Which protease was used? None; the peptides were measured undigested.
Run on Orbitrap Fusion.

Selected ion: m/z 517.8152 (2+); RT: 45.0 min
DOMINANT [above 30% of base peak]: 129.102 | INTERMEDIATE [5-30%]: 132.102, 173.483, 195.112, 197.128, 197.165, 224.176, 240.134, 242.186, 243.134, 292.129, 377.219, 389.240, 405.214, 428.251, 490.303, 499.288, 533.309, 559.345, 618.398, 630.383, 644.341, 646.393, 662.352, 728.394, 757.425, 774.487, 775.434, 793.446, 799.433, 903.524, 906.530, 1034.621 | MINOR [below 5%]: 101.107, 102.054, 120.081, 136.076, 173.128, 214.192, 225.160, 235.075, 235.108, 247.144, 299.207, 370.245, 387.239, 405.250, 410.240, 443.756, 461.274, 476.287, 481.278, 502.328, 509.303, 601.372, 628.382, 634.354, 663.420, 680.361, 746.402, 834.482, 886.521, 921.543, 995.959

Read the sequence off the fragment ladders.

With m/z 517.8152 and charge 2+, the precursor has a neutral mass of 1033.616 Da.

y ions read from the C-terminal end; the starting point is water plus a proton (19.018):
y1 132.102: +113.084 = L/I
y3 389.240: +257.138 = a gap that may be E + K, or R + T (this step gives no order)
y4 502.328: +113.088 = L/I
y5 559.345: +57.017 = G
y6 630.383: +71.038 = A
y7 793.446: +163.063 = Y
y8 906.530: +113.084 = L/I
From the last y ion to the intact peptide (MH+): 128.09 = K

The b ions, taken from the N-terminus, build up from a proton (1.007):
b2 242.186: +241.179 = a gap that may be K + L/I (this step gives no order)
b3 405.250: +163.064 = Y
b4 476.287: +71.037 = A
b5 533.309: +57.022 = G
b6 646.393: +113.084 = L/I
b7 774.487: +128.094 = K
b8 903.524: +129.037 = E
Between the last b ion and the whole peptide (MH+ - H2O): 113.09 = L/I

The peptide in the match is KLYAGLKEL, at 1033.617 Da by calculation. These steps cannot tell L from I.

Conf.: near certain
Annotation: y1+ at 132.10, y3+ at 389.24, y4+ at 502.33, y5+ at 559.35, y6+ at 630.38, y7+ at 793.45, y8+ at 906.53, b2+ at 242.19, b3+ at 405.25, b4+ at 476.29, b5+ at 533.31, b6+ at 646.39, b7+ at 774.49, b8+ at 903.52, y2-H2O+ at 243.13, y7-H2O+ at 775.43, b2-H2O+ at 224.18, b2-NH3+ at 225.16, b3-H2O+ at 387.24, b6-H2O+ at 628.38, b8-NH3++ at 443.76, a1+ at 101.11, a2+ at 214.19, a6+ at 618.40, p-NH3++ at 509.30, p+ at 1034.62, internal YA at 235.11, internal YAG at 292.13, internal GLK at 299.21, internal AGLK at 370.25, internal LYAG at 405.21, internal GLKE at 428.25, immonium E at 102.05, immonium Y at 136.08